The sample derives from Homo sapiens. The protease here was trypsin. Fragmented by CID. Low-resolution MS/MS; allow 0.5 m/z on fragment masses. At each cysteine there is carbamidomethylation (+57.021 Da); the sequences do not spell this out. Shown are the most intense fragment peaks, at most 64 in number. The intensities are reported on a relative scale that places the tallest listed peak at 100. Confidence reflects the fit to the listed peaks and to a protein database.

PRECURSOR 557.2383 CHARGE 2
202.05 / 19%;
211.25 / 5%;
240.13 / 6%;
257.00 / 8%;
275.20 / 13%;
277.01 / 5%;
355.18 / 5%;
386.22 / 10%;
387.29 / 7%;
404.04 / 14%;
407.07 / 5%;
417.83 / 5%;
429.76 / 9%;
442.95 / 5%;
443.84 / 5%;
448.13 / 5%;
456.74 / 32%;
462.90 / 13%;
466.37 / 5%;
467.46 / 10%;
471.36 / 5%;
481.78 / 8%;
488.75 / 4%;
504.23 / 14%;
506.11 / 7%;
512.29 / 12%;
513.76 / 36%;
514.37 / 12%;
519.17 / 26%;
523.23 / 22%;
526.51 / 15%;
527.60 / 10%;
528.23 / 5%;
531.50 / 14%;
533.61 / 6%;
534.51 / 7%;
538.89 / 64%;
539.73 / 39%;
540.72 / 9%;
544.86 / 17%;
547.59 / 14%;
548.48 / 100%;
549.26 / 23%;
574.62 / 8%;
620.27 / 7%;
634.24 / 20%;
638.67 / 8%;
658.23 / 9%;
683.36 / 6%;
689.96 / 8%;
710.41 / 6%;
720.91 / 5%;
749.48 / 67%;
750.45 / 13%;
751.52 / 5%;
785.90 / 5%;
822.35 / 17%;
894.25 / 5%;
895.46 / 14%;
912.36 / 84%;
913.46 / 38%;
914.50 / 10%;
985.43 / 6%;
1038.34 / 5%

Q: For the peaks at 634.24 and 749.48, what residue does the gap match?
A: The difference is 115.24, which corresponds to aspartate (D), residue mass 115.03.

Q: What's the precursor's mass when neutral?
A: 1112.462 Da = 2 × (m/z − 1.00728).

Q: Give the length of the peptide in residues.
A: 9 residues.

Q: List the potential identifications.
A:
#1 SNYDDDEKK: 99%

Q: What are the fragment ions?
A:
275.20,y_2+ +KK
519.17,y_4+ +DE
634.24,y_5+ +D
749.48,y_6+ +D
912.36,y_7+ +Y
456.74,y_7++
513.76,y_8++ +N
202.05,b_2+ +SN
386.22,y_3-H2O+
548.48,prec-H2O++
750.45,y_6+ iso1
913.46,y_7+ iso1

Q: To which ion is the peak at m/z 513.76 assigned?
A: m/z 513.76: y_8++, the last 8 residues (NYDDDEKK), charge 2+.

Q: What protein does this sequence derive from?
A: DNA topoisomerase 2-alpha (TOP2A, P11388), residues 149 to 157; it is shared, with other genes numbering 1.